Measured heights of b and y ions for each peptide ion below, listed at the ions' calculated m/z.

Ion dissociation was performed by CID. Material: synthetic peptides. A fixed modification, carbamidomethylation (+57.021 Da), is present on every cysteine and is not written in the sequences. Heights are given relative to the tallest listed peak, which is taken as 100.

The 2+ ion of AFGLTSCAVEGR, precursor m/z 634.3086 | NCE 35
[219.113 8] [b2];
[232.140 16] [y2];
[276.134 27] [b3];
[346.163 1] [y6++];
[361.183 60] [y3];
[389.218 23] [b4];
[440.203 3] [y8++];
[460.251 18] [y4];
[490.266 18] [b5];
[496.745 7] [y9++];
[525.256 21] [y10++];
[531.289 14] [y5];
[577.298 13] [b6];
[598.790 22] [y11++];
[691.319 27] [y6];
[737.329 5] [b7];
[778.351 68] [y7];
[808.366 9] [b8];
[879.399 100] [y8];
[907.434 26] [b9];
[992.483 10] [y9];
[1036.477 19] [b10];
[1049.504 30] [y10];
[1093.498 6] [b11];
[1196.573 1] [y11]

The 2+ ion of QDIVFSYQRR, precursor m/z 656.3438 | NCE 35
[244.093 2] [b2];
[331.220 1] [y2];
[355.191 1] [y5++];
[357.177 5] [b3];
[428.725 2] [y6++];
[456.245 2] [b4];
[459.279 1] [y3];
[478.259 3] [y7++];
[534.801 100] [y8++];
[569.288 3] [b9++];
[592.315 6] [y9++];
[603.314 9] [b5];
[622.342 4] [y4];
[690.346 1] [b6];
[709.374 2] [y5];
[853.409 1] [b7];
[856.442 3] [y6];
[955.511 1] [y7];
[981.468 1] [b8];
[1068.595 1] [y8];
[1137.569 6] [b9];
[1183.622 1] [y9]

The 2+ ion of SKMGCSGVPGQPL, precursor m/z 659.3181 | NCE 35
[216.134 2] [b2];
[229.155 25] [y2];
[326.133 1] [b6++];
[347.175 1] [b3];
[357.213 2] [y3];
[404.178 1] [b8++];
[404.196 1] [b4];
[414.235 1] [y4];
[452.704 1] [b9++];
[481.215 2] [b10++];
[511.287 83] [y5];
[545.244 8] [b11++];
[564.227 5] [b5];
[593.771 8] [b12++];
[610.356 5] [y6];
[651.259 29] [b6];
[667.377 1] [y7];
[708.280 2] [b7];
[754.409 2] [y8];
[807.349 100] [b8];
[904.402 3] [b9];
[914.440 3] [y9];
[961.423 2] [b10];
[971.461 2] [y10];
[1089.482 71] [b11];
[1102.502 5] [y11];
[1186.534 1] [b12]

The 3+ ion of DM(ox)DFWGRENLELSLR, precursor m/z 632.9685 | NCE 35
[188.121 1] [y3++];
[244.663 1] [y4++];
[263.070 11] [b2];
[288.203 3] [y2];
[309.184 1] [y5++];
[365.727 1] [y6++];
[375.235 19] [y3];
[378.097 14] [b3];
[422.748 1] [y7++];
[462.687 4] [b7++];
[487.269 3] [y8++];
[488.319 49] [y4];
[525.165 14] [b4];
[527.208 7] [b8++];
[565.320 9] [y9++];
[584.230 21] [b9++];
[593.831 80] [y10++];
[617.362 57] [y5];
[640.772 9] [b10++];
[686.870 82] [y11++];
[705.293 25] [b11++];
[711.244 14] [b5];
[730.446 14] [y6];
[760.404 29] [y12++];
[761.835 11] [b12++];
[768.266 3] [b6];
[805.351 3] [b13++];
[817.918 100] [y13++];
[844.489 5] [y7];
[891.436 2] [y14++];
[924.367 2] [b7];
[973.531 2] [y8];
[1053.409 3] [b8];
[1129.632 1] [y9];
[1167.452 3] [b9];
[1280.536 1] [b10];
[1409.579 1] [b11]

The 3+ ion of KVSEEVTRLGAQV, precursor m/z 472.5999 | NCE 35
[158.105 1] [b3++];
[228.171 2] [b2];
[246.145 2] [y2];
[287.148 1] [b5++];
[315.203 1] [b3];
[317.182 2] [y3];
[336.682 4] [b6++];
[372.722 2] [y7++];
[374.203 1] [y4];
[387.206 3] [b7++];
[422.256 2] [y8++];
[444.245 1] [b4];
[465.256 9] [b8++];
[487.287 3] [y5];
[521.798 8] [b9++];
[550.309 21] [b10++];
[551.299 1] [y10++];
[573.288 6] [b5];
[585.828 15] [b11++];
[594.815 10] [y11++];
[643.389 2] [y6];
[644.349 1] [y12++];
[649.857 100] [b12++];
[672.356 3] [b6];
[744.436 2] [y7];
[773.404 1] [b7];
[843.505 1] [y8];
[929.505 1] [b8];
[1042.589 1] [b9];
[1170.648 1] [b11]

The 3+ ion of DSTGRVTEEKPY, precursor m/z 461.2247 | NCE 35
[182.081 2] [y1];
[203.066 14] [b2];
[204.118 1] [y3++];
[259.122 1] [b5++];
[279.134 2] [y2];
[304.114 2] [b3];
[308.656 1] [b6++];
[333.161 3] [y5++];
[359.180 5] [b7++];
[361.135 1] [b4];
[383.685 9] [y6++];
[407.229 4] [y3];
[433.219 4] [y7++];
[488.223 1] [b9++];
[511.269 3] [y8++];
[517.237 1] [b5];
[536.271 11] [y4];
[539.780 49] [y9++];
[590.304 100] [y10++];
[616.305 3] [b6];
[633.820 1] [y11++];
[665.314 17] [y5];
[717.353 1] [b7];
[766.362 3] [y6];
[846.395 1] [b8];
[865.430 1] [y7];
[1078.553 1] [y9]

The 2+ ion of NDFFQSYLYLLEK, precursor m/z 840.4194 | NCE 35
[276.155 7] [y2];
[377.146 61] [b3];
[389.239 21] [y3];
[471.271 1] [y7++];
[502.324 32] [y4];
[524.214 21] [b4];
[578.816 1] [y9++];
[652.273 22] [b5];
[652.350 22] [y10++];
[665.387 49] [y5];
[725.884 13] [y11++];
[739.305 15] [b6];
[778.471 43] [y6];
[783.398 4] [y12++];
[902.368 8] [b7];
[941.534 40] [y7];
[1015.452 15] [b8];
[1028.566 100] [y8];
[1156.625 96] [y9];
[1178.515 17] [b9];
[1291.599 19] [b10];
[1303.693 87] [y10];
[1404.683 15] [b11];
[1450.762 26] [y11];
[1533.726 9] [b12];
[1565.789 1] [y12]

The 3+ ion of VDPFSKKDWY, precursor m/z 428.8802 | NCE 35
[182.081 2] [y1];
[215.103 10] [b2];
[312.155 1] [b3];
[337.679 1] [b6++];
[368.160 1] [y2];
[370.192 1] [y5++];
[413.708 1] [y6++];
[459.224 1] [b4];
[459.240 1] [b8++];
[483.187 1] [y3];
[487.243 1] [y7++];
[535.769 100] [y8++];
[546.256 1] [b5];
[552.280 1] [b9++];
[593.282 13] [y9++];
[611.282 1] [y4];
[674.351 2] [b6];
[739.377 1] [y5];
[826.409 1] [y6];
[973.478 1] [y7]

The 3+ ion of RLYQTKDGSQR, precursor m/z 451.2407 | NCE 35
[152.092 1] [y2++];
[175.119 9] [y1];
[217.132 1] [b3++];
[224.119 1] [y4++];
[270.192 3] [b2];
[281.161 3] [b4++];
[281.633 3] [y5++];
[303.178 3] [y2];
[331.685 1] [b5++];
[345.680 7] [y6++];
[390.210 4] [y3];
[396.204 5] [y7++];
[433.256 22] [b3];
[447.231 22] [y4];
[453.246 1] [b7++];
[460.233 1] [y8++];
[481.756 2] [b8++];
[525.272 2] [b9++];
[541.765 2] [y9++];
[561.314 25] [b4];
[562.258 100] [y5];
[589.302 2] [b10++];
[598.307 5] [y10++];
[662.362 31] [b5];
[690.353 5] [y6];
[790.457 6] [b6];
[791.401 3] [y7];
[919.459 1] [y8]